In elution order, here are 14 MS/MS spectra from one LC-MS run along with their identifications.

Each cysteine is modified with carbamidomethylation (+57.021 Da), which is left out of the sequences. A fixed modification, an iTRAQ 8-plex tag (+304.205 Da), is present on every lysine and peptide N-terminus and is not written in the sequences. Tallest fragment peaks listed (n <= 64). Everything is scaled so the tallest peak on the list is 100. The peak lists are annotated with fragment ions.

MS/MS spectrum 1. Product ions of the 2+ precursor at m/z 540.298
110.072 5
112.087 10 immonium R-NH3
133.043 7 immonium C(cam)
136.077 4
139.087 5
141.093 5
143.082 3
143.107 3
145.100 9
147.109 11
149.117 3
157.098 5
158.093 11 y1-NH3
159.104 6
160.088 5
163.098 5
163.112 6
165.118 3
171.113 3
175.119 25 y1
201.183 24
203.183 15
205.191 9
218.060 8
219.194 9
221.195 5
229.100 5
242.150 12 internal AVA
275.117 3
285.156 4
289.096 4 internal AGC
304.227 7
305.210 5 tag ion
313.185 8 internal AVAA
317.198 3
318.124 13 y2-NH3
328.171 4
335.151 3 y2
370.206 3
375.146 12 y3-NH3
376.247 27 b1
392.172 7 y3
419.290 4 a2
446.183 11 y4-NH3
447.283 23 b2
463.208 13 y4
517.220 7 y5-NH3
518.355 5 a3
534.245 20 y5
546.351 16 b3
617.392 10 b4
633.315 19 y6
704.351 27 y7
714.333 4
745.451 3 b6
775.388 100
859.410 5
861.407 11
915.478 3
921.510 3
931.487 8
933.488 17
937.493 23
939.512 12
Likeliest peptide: AAVAAGCR, confident, 99%
Monoisotopic mass: 1078.5860 Da | Precursor neutral mass: 1078.581 Da

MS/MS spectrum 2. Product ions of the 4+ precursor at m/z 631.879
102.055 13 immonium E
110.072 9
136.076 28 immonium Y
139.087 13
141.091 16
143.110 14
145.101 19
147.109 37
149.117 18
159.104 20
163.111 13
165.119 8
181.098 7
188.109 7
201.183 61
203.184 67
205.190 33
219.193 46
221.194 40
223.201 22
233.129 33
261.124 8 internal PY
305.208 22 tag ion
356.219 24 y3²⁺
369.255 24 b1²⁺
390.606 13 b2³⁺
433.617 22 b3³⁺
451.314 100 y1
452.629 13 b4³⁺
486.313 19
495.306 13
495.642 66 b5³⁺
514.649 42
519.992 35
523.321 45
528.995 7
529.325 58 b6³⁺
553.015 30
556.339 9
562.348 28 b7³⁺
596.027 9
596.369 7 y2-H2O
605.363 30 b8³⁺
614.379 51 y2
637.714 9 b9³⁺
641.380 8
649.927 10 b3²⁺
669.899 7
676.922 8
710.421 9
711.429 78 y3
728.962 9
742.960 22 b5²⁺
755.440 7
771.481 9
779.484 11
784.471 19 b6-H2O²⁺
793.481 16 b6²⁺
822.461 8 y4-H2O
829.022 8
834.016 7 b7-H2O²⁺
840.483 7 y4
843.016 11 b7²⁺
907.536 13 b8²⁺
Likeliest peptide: KKEGETVEPYK, confident, 99%
Monoisotopic mass: 2523.4983 Da | Precursor neutral mass: 2523.487 Da

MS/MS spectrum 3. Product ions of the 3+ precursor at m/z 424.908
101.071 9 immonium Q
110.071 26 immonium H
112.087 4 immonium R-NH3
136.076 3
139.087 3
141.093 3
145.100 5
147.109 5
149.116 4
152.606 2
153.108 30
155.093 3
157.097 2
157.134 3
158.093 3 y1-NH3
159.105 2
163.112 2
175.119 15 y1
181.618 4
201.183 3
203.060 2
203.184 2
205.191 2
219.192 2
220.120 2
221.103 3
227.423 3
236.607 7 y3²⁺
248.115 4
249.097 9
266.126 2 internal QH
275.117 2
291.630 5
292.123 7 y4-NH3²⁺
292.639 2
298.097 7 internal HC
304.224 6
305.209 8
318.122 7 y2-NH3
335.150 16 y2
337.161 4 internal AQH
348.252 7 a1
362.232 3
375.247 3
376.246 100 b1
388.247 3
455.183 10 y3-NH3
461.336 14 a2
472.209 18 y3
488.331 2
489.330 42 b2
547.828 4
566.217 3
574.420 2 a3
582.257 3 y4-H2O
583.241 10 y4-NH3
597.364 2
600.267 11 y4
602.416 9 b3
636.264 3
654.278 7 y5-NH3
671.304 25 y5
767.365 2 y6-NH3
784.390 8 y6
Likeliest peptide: ALLAQHCR, confident, 99%
Monoisotopic mass: 1271.7075 Da | Precursor neutral mass: 1271.702 Da

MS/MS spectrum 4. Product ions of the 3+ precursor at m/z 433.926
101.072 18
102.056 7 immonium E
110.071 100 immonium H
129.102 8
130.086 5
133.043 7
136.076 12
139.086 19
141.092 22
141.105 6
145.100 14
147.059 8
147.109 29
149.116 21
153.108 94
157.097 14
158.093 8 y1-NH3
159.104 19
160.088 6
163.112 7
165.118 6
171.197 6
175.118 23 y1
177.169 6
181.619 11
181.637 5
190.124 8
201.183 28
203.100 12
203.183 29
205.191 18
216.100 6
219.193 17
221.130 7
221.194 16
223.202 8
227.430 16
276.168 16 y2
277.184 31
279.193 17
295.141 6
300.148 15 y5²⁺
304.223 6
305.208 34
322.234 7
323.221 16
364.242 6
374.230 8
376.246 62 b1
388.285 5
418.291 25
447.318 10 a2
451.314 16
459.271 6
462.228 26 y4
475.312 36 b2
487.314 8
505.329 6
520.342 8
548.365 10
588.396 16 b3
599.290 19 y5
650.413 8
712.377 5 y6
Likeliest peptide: AVLLHGETR, confident, 99%
Monoisotopic mass: 1298.7613 Da | Precursor neutral mass: 1298.756 Da

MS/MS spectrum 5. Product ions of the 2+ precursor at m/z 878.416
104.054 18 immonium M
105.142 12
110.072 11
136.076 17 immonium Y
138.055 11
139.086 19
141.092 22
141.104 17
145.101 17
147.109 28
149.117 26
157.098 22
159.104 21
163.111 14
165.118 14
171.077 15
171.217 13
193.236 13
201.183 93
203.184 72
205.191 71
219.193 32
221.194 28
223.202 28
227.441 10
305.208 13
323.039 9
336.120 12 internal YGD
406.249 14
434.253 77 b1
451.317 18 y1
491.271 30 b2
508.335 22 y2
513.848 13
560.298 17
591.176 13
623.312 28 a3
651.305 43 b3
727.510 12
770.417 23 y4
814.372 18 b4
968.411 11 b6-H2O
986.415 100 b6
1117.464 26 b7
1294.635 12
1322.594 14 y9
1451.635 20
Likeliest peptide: EGCYGDMMGK, confident, 99%
Monoisotopic mass: 1754.8251 Da | Precursor neutral mass: 1754.817 Da

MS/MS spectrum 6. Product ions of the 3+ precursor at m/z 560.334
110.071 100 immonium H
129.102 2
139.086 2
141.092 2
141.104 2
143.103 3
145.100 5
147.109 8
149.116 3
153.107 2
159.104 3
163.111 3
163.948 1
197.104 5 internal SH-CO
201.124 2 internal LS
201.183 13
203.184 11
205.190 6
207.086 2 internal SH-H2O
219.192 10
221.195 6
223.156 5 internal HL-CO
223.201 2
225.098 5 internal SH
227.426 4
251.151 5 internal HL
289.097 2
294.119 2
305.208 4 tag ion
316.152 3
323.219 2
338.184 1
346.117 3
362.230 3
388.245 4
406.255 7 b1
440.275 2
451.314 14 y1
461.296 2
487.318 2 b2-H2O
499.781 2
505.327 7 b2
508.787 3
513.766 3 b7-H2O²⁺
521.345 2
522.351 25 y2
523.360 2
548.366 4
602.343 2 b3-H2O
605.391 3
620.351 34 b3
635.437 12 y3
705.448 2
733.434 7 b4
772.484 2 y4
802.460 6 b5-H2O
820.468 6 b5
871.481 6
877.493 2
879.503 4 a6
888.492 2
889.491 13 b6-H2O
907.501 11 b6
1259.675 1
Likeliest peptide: TVDLSSHLAK, confident, 99%
Monoisotopic mass: 1677.9875 Da | Precursor neutral mass: 1677.980 Da

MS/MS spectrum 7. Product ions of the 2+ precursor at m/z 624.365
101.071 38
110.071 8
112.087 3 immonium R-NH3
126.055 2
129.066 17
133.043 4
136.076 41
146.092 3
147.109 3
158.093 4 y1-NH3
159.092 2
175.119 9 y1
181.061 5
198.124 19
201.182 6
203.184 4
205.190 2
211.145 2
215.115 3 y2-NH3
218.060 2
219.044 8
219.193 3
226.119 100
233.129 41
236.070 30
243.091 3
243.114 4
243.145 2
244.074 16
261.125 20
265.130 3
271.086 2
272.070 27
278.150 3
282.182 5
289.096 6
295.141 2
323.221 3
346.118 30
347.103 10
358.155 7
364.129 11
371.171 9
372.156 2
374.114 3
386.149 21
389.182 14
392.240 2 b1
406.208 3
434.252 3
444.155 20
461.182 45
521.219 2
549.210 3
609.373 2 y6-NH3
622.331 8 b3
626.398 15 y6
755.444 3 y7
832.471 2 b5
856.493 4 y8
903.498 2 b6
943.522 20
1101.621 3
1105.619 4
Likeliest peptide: STEPLALGR, fairly confident, 90%
Monoisotopic mass: 1246.7188 Da | Precursor neutral mass: 1246.715 Da

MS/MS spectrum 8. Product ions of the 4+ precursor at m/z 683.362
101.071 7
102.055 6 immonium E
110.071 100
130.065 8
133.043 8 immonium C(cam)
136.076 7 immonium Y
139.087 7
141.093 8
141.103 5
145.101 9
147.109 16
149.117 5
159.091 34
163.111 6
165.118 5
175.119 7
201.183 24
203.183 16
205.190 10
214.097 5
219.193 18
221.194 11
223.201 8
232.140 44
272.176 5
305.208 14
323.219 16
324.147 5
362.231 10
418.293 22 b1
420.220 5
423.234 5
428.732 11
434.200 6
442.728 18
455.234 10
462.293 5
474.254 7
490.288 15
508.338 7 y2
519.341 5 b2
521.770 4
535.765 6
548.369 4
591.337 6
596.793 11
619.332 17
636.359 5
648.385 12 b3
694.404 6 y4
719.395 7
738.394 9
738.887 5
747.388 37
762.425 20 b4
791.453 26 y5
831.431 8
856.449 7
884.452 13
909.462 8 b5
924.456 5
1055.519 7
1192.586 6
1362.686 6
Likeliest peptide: ITENM[Oxidation]FCAGYKPGEGK, fairly confident, 90%
Monoisotopic mass: 2729.4285 Da | From protein: Prothrombin (F2, A0A452FX21) | Organism: Capra hircus | Precursor neutral mass: 2729.419 Da

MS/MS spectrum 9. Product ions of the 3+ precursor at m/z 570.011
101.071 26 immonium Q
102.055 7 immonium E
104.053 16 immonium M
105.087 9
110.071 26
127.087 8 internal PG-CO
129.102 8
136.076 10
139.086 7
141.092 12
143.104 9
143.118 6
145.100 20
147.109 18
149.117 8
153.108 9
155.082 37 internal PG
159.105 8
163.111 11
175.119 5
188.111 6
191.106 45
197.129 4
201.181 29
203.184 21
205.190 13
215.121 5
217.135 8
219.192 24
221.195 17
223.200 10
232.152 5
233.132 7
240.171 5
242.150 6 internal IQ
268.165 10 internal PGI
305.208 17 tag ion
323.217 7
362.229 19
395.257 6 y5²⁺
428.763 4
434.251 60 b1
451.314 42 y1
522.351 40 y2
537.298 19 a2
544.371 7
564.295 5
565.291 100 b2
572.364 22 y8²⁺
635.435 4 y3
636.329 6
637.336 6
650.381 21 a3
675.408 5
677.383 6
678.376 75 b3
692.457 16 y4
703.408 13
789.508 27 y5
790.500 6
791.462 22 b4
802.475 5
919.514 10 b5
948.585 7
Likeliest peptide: EMIIQPGIAK, confident, 99%
Monoisotopic mass: 1707.0214 Da | From protein: TBC1 domain family member 13 (TBC1D13, A0A8C2SKU5) | Organism: Capra hircus | Precursor neutral mass: 1707.011 Da

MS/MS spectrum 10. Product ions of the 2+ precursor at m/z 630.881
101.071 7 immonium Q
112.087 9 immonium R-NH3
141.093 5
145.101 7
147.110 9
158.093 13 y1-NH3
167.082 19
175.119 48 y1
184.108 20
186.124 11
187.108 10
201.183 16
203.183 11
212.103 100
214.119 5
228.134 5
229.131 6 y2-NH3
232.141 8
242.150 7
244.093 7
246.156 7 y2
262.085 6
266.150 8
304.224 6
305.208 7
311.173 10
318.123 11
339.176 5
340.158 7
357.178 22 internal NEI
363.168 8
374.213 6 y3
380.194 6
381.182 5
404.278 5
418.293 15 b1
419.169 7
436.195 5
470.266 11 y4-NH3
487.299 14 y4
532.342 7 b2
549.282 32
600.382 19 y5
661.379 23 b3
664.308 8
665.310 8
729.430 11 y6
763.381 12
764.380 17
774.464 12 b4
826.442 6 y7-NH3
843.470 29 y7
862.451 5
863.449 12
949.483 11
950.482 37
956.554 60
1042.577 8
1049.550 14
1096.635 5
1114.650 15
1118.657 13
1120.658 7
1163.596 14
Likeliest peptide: LNEILQAR, confident, 99%
Monoisotopic mass: 1259.7504 Da | Precursor neutral mass: 1259.747 Da

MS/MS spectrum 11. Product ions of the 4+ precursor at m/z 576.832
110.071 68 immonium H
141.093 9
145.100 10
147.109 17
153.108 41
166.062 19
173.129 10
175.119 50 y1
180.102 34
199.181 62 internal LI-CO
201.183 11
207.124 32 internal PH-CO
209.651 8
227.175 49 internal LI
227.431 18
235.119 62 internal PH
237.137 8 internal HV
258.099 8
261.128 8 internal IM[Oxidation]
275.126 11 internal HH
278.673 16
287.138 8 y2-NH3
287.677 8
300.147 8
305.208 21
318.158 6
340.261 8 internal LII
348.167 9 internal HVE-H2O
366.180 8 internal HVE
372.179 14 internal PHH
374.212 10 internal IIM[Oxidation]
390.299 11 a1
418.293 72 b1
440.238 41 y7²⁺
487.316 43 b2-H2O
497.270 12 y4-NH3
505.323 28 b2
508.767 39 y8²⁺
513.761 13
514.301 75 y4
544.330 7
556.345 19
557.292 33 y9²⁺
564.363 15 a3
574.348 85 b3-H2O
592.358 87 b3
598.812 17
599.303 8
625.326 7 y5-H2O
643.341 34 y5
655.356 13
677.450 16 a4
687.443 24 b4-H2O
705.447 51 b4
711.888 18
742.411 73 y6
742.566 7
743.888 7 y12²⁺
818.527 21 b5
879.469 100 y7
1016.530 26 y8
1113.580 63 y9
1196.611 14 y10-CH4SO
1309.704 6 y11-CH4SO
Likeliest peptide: LSSLIIIM[Oxidation]PHHVEPLER, confident, 99%
Monoisotopic mass: 2303.2978 Da | Precursor neutral mass: 2303.299 Da

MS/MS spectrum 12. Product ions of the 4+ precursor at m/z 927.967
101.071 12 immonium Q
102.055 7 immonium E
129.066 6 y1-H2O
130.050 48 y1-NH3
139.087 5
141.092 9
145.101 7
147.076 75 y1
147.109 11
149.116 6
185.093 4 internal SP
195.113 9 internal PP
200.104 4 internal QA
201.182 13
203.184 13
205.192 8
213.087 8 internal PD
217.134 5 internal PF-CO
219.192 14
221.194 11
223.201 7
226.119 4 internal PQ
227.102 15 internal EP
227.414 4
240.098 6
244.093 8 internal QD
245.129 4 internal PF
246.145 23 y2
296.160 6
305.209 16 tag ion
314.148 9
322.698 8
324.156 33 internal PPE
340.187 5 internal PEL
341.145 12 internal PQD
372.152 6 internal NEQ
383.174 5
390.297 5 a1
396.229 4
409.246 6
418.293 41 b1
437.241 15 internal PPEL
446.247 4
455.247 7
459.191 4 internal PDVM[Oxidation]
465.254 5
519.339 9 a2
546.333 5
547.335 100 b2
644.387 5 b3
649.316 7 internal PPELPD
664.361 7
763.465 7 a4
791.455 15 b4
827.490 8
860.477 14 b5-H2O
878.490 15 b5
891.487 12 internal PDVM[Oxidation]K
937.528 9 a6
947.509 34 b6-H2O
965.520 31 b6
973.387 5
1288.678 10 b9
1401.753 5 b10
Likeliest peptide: IEPFSSPPELPDVM[Oxidation]KPQDSGSSANEQAVQ, fairly confident, 90%
Monoisotopic mass: 3707.8450 Da | Precursor neutral mass: 3707.839 Da

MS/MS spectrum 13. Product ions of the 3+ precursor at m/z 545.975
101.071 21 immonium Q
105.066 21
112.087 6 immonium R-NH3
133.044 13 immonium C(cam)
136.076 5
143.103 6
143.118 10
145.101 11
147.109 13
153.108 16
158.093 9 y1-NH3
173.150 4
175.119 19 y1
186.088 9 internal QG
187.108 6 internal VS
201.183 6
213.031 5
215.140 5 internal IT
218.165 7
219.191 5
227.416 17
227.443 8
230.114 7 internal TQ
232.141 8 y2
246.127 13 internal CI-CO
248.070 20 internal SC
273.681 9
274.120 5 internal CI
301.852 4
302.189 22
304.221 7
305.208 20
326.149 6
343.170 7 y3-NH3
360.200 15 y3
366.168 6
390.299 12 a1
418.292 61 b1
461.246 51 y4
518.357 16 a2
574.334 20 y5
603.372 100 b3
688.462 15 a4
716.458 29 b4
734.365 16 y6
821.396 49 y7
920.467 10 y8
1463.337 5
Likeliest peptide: LQGLVSCITQGR, confident, 99%
Monoisotopic mass: 1634.9081 Da | From protein: Protein PML (PML, A0A8C2P6G4) | Organism: Capra hircus | Precursor neutral mass: 1634.903 Da

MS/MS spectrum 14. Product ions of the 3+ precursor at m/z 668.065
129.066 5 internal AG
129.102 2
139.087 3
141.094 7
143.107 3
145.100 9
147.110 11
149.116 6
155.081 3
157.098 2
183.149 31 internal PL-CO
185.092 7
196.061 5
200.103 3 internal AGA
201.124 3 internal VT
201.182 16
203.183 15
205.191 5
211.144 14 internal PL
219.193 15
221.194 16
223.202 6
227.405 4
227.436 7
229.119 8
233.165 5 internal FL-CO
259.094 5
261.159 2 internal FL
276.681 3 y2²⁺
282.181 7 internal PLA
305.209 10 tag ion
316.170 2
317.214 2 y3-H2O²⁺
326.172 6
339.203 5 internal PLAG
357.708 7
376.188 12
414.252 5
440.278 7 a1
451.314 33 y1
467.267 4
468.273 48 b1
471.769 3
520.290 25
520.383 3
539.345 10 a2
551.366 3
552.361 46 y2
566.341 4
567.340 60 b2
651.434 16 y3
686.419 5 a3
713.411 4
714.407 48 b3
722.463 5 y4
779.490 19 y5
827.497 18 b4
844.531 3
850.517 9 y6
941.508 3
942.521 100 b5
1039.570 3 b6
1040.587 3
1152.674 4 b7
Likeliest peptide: YVFLDPLAGAVTK, confident, 99%
Monoisotopic mass: 2001.1760 Da | Precursor neutral mass: 2001.173 Da

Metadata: The origin of the sample is Capra hircus. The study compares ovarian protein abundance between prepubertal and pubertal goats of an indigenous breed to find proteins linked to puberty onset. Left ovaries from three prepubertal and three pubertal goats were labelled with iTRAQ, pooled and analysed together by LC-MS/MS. The digestion used trypsin. Instrument | Q Exactive HF.